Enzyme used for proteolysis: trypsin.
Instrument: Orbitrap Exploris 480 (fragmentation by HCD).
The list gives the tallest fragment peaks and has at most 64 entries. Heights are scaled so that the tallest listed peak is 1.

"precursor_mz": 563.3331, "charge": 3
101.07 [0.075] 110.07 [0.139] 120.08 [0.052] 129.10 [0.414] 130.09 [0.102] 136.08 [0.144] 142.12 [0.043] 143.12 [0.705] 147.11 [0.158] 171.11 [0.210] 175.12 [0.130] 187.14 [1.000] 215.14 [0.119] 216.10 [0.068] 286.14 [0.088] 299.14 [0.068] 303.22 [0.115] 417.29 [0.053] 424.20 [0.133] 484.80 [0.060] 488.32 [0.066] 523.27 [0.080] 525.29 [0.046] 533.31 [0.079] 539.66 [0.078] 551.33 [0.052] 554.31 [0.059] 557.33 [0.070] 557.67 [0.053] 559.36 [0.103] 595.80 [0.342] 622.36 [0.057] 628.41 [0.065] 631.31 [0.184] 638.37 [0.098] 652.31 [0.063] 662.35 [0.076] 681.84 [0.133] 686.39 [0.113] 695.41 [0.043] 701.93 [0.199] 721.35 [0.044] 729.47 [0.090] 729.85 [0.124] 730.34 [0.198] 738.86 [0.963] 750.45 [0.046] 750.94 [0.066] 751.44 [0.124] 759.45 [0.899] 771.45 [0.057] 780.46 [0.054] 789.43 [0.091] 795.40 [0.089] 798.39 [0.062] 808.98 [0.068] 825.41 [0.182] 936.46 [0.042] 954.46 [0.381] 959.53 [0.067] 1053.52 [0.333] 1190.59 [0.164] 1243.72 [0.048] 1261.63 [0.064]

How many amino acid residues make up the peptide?
16 amino acid residues.

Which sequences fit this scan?
- AVDFLREKGLAAAAKK (confidence 90%)

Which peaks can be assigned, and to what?
- 759.45: y14++
- 143.12: a2
- 129.10: y1-H2O
- 171.11: b2
- 701.93: y13++
- 147.11: y1
- 559.36: y6
- 130.09: y1-NH3
- 729.47: y8
- 286.14: b3
- 539.66: y15+++
- 557.33: p-H2O+++
- 808.98: y15++
- 959.53: b8
- 488.32: y5
- 750.94: y14-NH3++
- 628.41: y12++
- 484.80: y10-H2O++
- 771.45: b15++
- 417.29: y4
- 120.08: imm. F
- 750.45: y14-H2O++